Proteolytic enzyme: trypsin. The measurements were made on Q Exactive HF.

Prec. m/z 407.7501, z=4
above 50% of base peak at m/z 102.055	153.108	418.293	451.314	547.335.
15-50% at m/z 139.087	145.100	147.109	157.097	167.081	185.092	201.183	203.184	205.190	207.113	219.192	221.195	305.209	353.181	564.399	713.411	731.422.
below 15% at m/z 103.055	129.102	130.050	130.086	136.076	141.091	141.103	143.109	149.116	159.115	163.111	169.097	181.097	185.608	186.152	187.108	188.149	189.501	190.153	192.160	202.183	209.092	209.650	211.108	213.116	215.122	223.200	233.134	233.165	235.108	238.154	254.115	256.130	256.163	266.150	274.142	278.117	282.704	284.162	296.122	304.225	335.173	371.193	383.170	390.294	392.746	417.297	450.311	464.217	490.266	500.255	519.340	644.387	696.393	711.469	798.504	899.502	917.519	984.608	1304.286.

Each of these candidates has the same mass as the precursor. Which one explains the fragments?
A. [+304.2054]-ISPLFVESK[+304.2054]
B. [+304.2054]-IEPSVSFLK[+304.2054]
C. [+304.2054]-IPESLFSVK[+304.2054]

B, namely [+304.2054]-IEPSVSFLK[+304.2054].

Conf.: 99%
Matched peaks:
102.06 → imm. E
282.70 → y2^2+
305.21 → cleaved tag
371.19 → internal PSVS
390.29 → a1
418.29 → b1
451.31 → y1
519.34 → a2
547.34 → b2
564.40 → y2
644.39 → b3
711.47 → y3
713.41 → b4-H2O
731.42 → b4
798.50 → y4
899.50 → b6-H2O
917.52 → b6
984.61 → y6